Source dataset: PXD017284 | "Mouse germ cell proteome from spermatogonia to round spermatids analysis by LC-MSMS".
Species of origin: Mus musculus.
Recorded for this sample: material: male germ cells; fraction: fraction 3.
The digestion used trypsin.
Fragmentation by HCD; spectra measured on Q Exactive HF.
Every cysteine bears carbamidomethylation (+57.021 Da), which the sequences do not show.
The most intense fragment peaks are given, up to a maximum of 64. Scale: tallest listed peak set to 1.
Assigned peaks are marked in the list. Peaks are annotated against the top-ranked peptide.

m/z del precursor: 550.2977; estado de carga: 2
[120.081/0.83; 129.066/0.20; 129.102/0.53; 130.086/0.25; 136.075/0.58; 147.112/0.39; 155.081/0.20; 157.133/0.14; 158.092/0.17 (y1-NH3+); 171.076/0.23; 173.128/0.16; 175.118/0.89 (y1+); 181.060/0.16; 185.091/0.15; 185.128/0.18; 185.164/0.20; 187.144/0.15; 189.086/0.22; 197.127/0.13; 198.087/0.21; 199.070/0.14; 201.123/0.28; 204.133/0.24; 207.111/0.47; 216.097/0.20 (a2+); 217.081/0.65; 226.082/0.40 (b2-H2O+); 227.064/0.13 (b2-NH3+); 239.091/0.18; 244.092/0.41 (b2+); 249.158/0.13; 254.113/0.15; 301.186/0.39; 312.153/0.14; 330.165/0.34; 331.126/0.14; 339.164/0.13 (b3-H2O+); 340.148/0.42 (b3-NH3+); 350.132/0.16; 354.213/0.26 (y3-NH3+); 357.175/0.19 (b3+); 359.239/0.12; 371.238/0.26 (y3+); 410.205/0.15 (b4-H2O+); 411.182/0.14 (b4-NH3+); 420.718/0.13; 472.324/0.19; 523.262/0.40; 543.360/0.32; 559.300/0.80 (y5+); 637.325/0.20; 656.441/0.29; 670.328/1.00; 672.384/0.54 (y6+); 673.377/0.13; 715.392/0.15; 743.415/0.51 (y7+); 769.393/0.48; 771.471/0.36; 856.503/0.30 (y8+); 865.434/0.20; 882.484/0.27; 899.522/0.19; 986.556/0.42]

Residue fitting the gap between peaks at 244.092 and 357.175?
Delta = 113.083; match: leucine or isoleucine (L/I) (residue mass 113.084).

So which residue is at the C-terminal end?
The residue is arginine (R).

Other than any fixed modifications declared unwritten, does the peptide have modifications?
No, nothing to report.

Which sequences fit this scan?
QDLALGMPVR
Chance of being right: 99%
Likely interfering peptide: TDLVFGQYR (2+, m/z 549.78): b2+ 217.081, b3+ 330.165, y4+ 523.262, y5+ 670.328, y6+ 769.393, y7+ 882.484